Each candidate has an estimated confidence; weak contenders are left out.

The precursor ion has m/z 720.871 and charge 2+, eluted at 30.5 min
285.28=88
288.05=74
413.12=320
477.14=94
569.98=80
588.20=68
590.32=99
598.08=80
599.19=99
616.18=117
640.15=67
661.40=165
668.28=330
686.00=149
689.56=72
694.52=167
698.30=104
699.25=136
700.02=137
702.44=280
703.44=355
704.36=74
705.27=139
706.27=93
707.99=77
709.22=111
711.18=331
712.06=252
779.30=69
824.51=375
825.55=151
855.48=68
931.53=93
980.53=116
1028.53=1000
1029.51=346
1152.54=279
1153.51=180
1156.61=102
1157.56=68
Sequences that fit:
- [+57.0215]-LNQPPEDGISSVK: 0.35
What each peak is: 285.28 b2, 413.12 b3, 569.98 y11-H2O^2, 590.32 y6, 705.27 y7, 931.53 y9, 1028.53 y10, 1029.51 y10 M+1, 1156.61 y11, 1157.56 y11 M+1

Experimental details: The sample is from Rattus norvegicus. The digestion used trypsin. For these measurements the instrument was LTQ Orbitrap Elite and fragmentation was done by CID. Expect fragment mass errors of up to 0.5 m/z.